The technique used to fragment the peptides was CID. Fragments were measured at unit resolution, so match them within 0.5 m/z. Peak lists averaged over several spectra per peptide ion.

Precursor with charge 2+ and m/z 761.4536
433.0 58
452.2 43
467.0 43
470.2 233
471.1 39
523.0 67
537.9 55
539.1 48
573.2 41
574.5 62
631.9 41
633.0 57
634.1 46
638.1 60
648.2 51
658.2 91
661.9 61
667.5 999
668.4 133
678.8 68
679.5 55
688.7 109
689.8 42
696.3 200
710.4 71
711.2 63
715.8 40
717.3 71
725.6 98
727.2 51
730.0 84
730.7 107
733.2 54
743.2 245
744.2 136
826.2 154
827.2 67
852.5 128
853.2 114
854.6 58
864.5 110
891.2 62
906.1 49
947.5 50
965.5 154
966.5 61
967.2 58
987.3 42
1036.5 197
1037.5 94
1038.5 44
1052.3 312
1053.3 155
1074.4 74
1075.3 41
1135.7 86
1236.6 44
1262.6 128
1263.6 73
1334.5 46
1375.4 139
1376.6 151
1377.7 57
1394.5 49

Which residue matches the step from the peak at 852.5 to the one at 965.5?
The separation is 113.0, consistent with leucine or isoleucine (L/I) at residue mass 113.1.

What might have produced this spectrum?
TSPTVALRPEPLLK
Match probability: 99%

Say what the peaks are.
y12^2 667.5, b10 1052.3, y4 470.2, y6 696.3, y9 1036.5, b10 M+1 1053.3, b8 826.2, y8 965.5, y7 852.5, b12 1262.6, y9 M+1 1037.5, y10 1135.7, b12 M+1 1263.6, b8 M+1 827.2, y8 M+1 966.5, y8-H2O 947.5, y11 1236.6, y4-H2O 452.2, y4 M+1 471.1

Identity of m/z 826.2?
The ion observed at m/z 826.2 is b8. It represents the first 8 residues (TSPTVALR), charge 1+.

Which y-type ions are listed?
y4, y6, y7, y8, y9, y10, y11 and y12.

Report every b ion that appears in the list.
b8, b10 and b12.

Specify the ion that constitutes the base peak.
m/z 667.5 is due to y12^2, that is, the last 12 residues (PTVALRPEPLLK), charge 2+.